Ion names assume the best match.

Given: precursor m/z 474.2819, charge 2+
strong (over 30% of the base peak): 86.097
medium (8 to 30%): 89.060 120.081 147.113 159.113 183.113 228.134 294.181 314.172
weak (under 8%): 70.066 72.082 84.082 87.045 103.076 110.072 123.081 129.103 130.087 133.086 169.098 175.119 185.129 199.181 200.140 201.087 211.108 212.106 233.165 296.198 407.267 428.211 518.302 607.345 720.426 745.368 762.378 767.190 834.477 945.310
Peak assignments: 147.113 (y1 +K), 294.181 (y2 +F), 407.267 (y3 +L), 607.345 (y5 +AE), 720.426 (y6 +L), 834.477 (y7 +N), 228.134 (b2 +LN), 129.103 (y1-H2O), 130.087 (y1-NH3), 518.302 (y4-H2O), 211.108 (b2-NH3), 200.140 (a2), 185.129 (int(LA)), 201.087 (int(AE)), 314.172 (int(LAE)), 84.082 (imm(K-NH3)), 86.097 (imm(L/I)), 120.081 (imm(F))
Sequence: LNLAELFK [firm]
Elemental formula: C45H74N10O12 | Monoisotopic mass: 946.5488 Da | Observed mass: 946.549 Da

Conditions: Proteins were digested with trypsin. Which instrument and fragmentation? Q Exactive and HCD.